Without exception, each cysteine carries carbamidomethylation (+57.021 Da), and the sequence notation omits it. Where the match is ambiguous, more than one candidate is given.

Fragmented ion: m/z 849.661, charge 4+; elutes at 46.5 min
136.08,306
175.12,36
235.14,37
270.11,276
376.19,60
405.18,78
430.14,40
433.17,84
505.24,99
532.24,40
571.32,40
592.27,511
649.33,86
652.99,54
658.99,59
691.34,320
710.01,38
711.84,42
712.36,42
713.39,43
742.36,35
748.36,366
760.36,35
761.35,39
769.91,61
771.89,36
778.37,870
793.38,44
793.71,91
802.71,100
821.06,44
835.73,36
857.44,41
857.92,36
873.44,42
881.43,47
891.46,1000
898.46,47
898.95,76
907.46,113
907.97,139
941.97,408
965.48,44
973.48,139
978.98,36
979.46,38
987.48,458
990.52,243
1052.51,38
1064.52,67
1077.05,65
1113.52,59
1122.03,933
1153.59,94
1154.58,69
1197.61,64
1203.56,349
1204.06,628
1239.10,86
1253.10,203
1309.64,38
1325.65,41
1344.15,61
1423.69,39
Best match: LQGQRHGMFLVRDSSTCPGDYVLSVSENSR (0.90)
Share of listed intensity explained: 80%
Bond coverage: 14 of 29
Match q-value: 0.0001
Protein: Crk-like protein (CRKL, P46109)
Residues the ladder does not order: L1-D13, S14-T16, N28-S29
Peak identities: immonium Y at 136.08; y1 at 175.12; int(PGD) at 270.11; y3 at 376.19; int(CPGD) at 430.14; int(PGDY) at 433.17; y4 at 505.24; int(PGDYV) at 532.24; y5 at 592.27; y6 at 691.34; b19^3 at 710.01; y13^2 at 711.84; b20^3 at 748.36; y7-H2O at 760.36; b13^2 at 769.91; y7 at 778.37; b21^3 at 802.71; b22^3 at 835.73; y8 at 891.46; b16-H2O^2 at 898.46; b16-NH3^2 at 898.95; b16^2 at 907.46; b16^2 isotope at 907.97; b17^2 at 987.48; y9 at 990.52; b19^2 at 1064.52; b20-NH3^2 at 1113.52; b20^2 at 1122.03; y10 at 1153.59; b21^2 at 1203.56; b21^2 isotope at 1204.06; b22^2 at 1253.10; b23^2 at 1309.64; y12 at 1325.65; b24-H2O^2 at 1344.15

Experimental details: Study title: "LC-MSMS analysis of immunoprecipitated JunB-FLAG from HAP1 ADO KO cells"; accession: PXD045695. The biological material was derived from Homo sapiens. The sample: strain: HAP1; material: cells; genotype: ADO knockout, transfected with JUNB-FLAG plasmid; health: chronic myelogenous leukemia derived cell line; treatment: non-targeting control siRNA; dose: 25 nM siRNA; medium: IMDM; extract: JUNB-FLAG immunoprecipitation (Flag-Trap), Arg-C digest. The instrument in this experiment was Orbitrap Eclipse; ions were fragmented by HCD.